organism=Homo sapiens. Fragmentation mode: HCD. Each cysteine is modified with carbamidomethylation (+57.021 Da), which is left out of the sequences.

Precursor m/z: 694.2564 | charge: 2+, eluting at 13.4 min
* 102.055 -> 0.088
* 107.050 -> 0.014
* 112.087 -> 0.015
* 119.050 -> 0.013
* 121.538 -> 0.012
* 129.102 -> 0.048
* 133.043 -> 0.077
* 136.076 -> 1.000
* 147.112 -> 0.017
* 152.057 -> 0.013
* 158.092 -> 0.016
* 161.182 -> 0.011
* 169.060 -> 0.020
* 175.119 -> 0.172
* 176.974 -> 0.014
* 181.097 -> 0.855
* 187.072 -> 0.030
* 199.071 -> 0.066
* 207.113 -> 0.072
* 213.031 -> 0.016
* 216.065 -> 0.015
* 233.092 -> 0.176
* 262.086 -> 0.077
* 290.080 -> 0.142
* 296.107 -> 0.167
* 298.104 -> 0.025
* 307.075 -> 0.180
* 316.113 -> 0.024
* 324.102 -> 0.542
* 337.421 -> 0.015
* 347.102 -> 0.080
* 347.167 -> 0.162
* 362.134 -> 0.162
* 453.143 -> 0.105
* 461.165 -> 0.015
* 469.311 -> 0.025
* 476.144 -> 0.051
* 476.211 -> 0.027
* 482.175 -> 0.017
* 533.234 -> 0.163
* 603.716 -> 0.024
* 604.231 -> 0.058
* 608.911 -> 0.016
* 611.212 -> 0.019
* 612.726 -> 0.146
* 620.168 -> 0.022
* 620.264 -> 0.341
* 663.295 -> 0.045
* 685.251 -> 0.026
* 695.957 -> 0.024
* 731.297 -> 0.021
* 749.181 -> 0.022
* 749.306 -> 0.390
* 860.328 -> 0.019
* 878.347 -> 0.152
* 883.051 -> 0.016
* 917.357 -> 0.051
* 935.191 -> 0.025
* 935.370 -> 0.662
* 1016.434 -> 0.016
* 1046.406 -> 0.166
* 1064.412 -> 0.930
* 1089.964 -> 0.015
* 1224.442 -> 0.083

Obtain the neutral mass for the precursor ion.
1386.498 Da, calculated as (m/z − 1.00728) × 2.

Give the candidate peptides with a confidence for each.
YCEGEESGEGDR - high, 99%

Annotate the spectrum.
[(175.119, "y1"), (347.167, "y3"), (476.211, "y4"), (533.234, "y5"), (620.264, "y6"), (749.306, "y7"), (878.347, "y8"), (935.370, "y9"), (1064.412, "y10"), (1224.442, "y11"), (612.726, "y11(2+)"), (324.102, "b2"), (453.143, "b3"), (158.092, "y1-NH3"), (731.297, "y7-H2O"), (917.357, "y9-H2O"), (1046.406, "y10-H2O"), (603.716, "y11-H2O(2+)"), (296.107, "a2"), (685.251, "precursor-H2O(2+)"), (169.060, "internal EG-H2O"), (187.072, "internal EG"), (262.086, "internal CE-CO"), (290.080, "internal CE"), (298.104, "internal EGE-H2O"), (316.113, "internal EGE"), (347.102, "internal CEG"), (476.144, "internal CEGE"), (102.055, "immonium E"), (112.087, "immonium R-NH3"), (133.043, "immonium C(cam)"), (136.076, "immonium Y")]

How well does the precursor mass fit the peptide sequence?
Calculated m/z 694.2570 implies an error of -0.8 ppm.

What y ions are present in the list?
y1, y3, y4, y5, y6, y7, y8, y9, y10 and y11.

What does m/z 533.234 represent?
The annotation at m/z 533.234 is y5, which stands for the last 5 residues (GEGDR), charge 1+.

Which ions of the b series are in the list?
b2 and b3.